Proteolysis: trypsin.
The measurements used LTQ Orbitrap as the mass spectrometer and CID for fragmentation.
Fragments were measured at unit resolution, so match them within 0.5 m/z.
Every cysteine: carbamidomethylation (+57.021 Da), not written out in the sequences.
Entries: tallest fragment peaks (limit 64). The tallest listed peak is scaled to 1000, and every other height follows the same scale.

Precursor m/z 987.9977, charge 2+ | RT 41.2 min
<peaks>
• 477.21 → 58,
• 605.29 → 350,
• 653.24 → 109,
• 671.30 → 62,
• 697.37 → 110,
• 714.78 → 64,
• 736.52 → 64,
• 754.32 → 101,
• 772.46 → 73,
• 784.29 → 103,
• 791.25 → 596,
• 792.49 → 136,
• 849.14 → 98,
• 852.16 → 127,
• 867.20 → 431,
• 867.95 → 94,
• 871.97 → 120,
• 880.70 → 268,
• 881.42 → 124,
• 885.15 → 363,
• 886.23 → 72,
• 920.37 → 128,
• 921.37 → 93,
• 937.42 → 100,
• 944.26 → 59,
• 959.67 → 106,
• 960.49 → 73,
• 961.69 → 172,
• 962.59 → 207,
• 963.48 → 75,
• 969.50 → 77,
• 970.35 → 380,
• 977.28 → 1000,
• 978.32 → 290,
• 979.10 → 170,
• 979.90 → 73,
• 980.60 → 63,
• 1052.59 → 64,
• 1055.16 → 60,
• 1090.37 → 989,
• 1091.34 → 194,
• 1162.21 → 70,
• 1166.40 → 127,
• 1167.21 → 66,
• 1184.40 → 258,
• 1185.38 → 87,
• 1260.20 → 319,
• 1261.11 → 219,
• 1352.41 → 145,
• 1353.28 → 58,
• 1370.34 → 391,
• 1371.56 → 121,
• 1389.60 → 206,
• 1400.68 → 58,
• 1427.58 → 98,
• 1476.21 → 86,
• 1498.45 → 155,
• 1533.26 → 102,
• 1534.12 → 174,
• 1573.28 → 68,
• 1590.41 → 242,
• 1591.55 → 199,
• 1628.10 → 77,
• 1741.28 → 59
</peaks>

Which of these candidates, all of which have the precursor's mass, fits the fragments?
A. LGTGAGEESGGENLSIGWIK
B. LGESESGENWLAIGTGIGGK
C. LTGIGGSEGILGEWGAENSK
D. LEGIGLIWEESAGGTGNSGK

Answer: C
b and y ion matches: 3 for A, 1 for B, 21 for C and 1 for D.

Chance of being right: 0.99
Matched peaks:
477.21	y4
605.29	y6
697.37	b8-H2O
754.32	b9-H2O
772.46	b9
791.25	y7
852.16	y17^2
867.20	b10-H2O
871.97	y18-H2O^2
880.70	y18^2
885.15	b10
886.23	b10 M+1
920.37	y8
921.37	y8 M+1
977.28	y9
978.32	y9 M+1
1090.37	y10
1091.34	y10 M+1
1166.40	b13-H2O
1167.21	b13-H2O M+1
1184.40	b13
1185.38	b13 M+1
1260.20	y12
1261.11	y12 M+1
1352.41	b14-H2O
1353.28	b14-H2O M+1
1370.34	b14
1389.60	y13
1427.58	b15
1498.45	b16
1590.41	y16
1591.55	y16 M+1